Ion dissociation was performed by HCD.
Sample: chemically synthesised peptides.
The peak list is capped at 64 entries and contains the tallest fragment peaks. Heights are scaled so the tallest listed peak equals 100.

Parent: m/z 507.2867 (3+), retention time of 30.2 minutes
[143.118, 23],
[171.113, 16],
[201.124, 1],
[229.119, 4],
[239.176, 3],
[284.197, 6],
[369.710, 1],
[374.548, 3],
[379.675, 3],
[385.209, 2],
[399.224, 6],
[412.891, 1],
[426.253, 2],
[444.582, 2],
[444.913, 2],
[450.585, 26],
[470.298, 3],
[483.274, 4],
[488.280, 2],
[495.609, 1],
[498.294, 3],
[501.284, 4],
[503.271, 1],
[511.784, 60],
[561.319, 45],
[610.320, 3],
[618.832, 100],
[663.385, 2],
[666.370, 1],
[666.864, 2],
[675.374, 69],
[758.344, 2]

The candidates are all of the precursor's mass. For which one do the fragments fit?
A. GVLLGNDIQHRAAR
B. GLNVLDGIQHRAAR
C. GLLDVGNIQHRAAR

Chosen: C (GLLDVGNIQHRAAR).

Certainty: 0.99
Annotation: 618.832 (y11++), 675.374 (y12++), 511.784 (y9++), 561.319 (y10++), 450.585 (y12+++), 143.118 (a2), 171.113 (b2), 284.197 (b3), 399.224 (b4), 483.274 (y8++), 501.284 (p-H2O+++), 229.119 (int. LD), 498.294 (b5), 610.320 (y11-NH3++), 470.298 (a5), 385.209 (int. LDVG), 666.864 (y12-NH3++), 488.280 (y13+++), 426.253 (y7++), 666.370 (y12-H2O++), 369.710 (y6++), 503.271 (y9-NH3++), 201.124 (int. LD-CO), 412.891 (y11+++)